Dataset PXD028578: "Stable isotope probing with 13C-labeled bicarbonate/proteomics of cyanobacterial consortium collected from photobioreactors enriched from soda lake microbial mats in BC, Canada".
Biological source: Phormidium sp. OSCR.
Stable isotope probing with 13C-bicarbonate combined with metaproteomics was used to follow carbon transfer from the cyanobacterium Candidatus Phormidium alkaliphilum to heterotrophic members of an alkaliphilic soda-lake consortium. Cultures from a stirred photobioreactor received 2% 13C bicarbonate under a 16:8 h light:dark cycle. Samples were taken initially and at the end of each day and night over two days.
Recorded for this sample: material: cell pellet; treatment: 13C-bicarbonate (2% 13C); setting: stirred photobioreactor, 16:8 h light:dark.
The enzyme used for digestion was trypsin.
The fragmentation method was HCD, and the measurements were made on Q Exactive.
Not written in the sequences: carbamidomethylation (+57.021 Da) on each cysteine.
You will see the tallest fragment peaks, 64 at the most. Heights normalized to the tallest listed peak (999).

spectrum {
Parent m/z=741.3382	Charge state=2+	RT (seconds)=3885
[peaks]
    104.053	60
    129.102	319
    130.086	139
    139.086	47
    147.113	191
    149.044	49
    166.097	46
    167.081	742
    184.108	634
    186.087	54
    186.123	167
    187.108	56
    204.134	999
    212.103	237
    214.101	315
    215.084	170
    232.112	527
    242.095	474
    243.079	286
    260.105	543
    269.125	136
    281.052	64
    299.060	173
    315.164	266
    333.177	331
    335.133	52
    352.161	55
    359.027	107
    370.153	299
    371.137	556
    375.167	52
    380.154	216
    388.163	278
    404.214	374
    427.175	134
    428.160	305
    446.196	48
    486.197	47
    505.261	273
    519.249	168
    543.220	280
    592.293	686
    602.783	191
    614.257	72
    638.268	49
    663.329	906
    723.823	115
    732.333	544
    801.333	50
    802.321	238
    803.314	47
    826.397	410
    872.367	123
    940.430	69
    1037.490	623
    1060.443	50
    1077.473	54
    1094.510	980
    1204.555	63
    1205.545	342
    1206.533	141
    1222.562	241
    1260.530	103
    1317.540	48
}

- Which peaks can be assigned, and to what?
  147.113 (y1), 204.134 (y2), 333.177 (y3), 404.214 (y4), 505.261 (y5), 592.293 (y6), 663.329 (y7), 826.397 (y8), 940.430 (y9), 1037.490 (y10), 519.249 (y10(2+)), 1094.510 (y11), 1222.562 (y12), 260.105 (b2), 388.163 (b3), 129.102 (y1-18), 130.086 (y1-17), 186.123 (y2-18), 187.108 (y2-17), 315.164 (y3-18), 1204.555 (y12-18), 1205.545 (y12-17), 602.783 (y12-18(2+)), 242.095 (b2-18), 243.079 (b2-17), 370.153 (b3-18), 371.137 (b3-17), 427.175 (b4-18), 428.160 (b4-17), 638.268 (b6-18), 801.333 (b7-18), 802.321 (b7-17), 872.367 (b8-18), 1060.443 (b10-18), 1260.530 (b12-18), 1317.540 (b13-18), 232.112 (a2), 732.333 (p-18(2+)), 184.108 (internal-PN-28), 186.087 (internal-QG), 212.103 (internal-PN), 269.125 (internal-GPN), 375.167 (internal-PNY), 104.053 (immonium M)

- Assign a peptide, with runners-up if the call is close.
  QMQGPNYASTAEGK
Est. probability: 0.99

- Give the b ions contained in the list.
  b2 and b3.

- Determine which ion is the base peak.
  The signal at m/z 204.134 is annotated y2: the last 2 residues (GK), charge 1+.